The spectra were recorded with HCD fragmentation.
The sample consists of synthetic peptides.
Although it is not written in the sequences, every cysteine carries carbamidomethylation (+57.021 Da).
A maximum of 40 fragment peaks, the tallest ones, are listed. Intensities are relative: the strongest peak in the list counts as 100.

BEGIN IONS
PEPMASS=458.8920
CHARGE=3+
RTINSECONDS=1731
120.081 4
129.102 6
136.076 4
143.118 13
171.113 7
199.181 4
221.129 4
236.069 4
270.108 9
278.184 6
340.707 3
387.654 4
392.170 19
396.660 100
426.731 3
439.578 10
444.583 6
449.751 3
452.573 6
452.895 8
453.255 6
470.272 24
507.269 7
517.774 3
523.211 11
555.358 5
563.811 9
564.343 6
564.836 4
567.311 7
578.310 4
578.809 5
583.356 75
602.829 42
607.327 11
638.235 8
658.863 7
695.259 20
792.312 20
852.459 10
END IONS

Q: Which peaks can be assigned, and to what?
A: y3 (392.170); y4 (523.211); y5 (638.235); y6 (695.259); y7 (792.312); y7²⁺ (396.660); b4 (470.272); b5 (583.356); b6²⁺ (340.707); b8 (852.459); b8²⁺ (426.731); y7-H2O²⁺ (387.654); a5 (555.358); int. PGD (270.108)

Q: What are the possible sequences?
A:
* ERALLPGDMGCR [very high]

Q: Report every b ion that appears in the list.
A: b4, b5, b6 and b8.